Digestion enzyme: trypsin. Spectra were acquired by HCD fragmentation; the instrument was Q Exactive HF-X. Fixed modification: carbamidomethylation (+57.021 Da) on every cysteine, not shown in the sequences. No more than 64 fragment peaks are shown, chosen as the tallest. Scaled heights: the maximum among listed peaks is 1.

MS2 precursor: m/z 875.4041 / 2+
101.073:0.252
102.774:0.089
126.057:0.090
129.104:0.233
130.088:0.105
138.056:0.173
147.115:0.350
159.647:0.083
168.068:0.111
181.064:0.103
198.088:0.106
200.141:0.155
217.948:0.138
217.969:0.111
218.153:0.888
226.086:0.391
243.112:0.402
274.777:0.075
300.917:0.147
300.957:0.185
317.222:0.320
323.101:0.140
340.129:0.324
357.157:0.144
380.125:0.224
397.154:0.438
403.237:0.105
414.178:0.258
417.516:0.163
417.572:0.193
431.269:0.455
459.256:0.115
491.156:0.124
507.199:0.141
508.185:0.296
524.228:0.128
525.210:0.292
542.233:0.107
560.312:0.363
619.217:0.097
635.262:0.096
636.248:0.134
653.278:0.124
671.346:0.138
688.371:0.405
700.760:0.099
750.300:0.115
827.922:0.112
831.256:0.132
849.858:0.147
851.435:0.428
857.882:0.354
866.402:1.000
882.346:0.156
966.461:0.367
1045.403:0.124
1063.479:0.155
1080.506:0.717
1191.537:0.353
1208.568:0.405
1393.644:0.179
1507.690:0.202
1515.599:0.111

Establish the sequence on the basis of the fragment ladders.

At charge 2+, a precursor m/z of 875.4041 gives a neutral mass of 1748.794 Da.

y series, reading in from the C-terminus, initial value water plus a proton (19.018):
y1 147.115: +128.097 = K
y2 218.153: +71.038 = A
y3 317.222: +99.069 = V
y4 431.269: +114.047 = N
y5 560.312: +129.043 = E
y6 688.371: +128.059 = Q
y7 851.435: +163.064 = Y
y8 966.461: +115.026 = D
y9 1080.506: +114.045 = N
y10 1208.568: +128.062 = Q
y12 1393.644: +185.076 = possibly A + N, or G + Q
y13 1507.690: +114.046 = N
Last y ion to MH+: 242.11 = possibly E + L/I, or N + Q

The b series goes from the N-terminus, and its starting value is a proton (1.007):
b2 243.112: +242.105 = possibly N + Q
b3 357.157: +114.045 = N
b4 414.178: +57.021 = G
b5 542.233: +128.055 = Q

Partial sequence: {242.105}NGQQNDYQENVAK.

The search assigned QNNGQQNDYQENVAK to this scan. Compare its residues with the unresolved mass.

242.105 Da is QN, whose residues add up to 242.102.
The peptide's calculated mass is 1748.771 Da.

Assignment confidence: 99%
Annotation:
| m/z | ion |
|---|---|
| 147.115 | y1 |
| 218.153 | y2 |
| 317.222 | y3 |
| 431.269 | y4 |
| 560.312 | y5 |
| 688.371 | y6 |
| 851.435 | y7 |
| 966.461 | y8 |
| 1080.506 | y9 |
| 1208.568 | y10 |
| 1393.644 | y12 |
| 1507.690 | y13 |
| 243.112 | b2 |
| 357.157 | b3 |
| 414.178 | b4 |
| 542.233 | b5 |
| 129.104 | y1-H2O |
| 130.088 | y1-NH3 |
| 200.141 | y2-H2O |
| 671.346 | y6-NH3 |
| 1063.479 | y9-NH3 |
| 1191.537 | y10-NH3 |
| 226.086 | b2-NH3 |
| 340.129 | b3-NH3 |
| 397.154 | b4-NH3 |
| 524.228 | b5-H2O |
| 525.210 | b5-NH3 |
| 653.278 | b6-NH3 |
| 882.346 | b8-NH3 |
| 1045.403 | b9-NH3 |
| 101.073 | a1 |
| 866.402 | p-H2O²⁺ |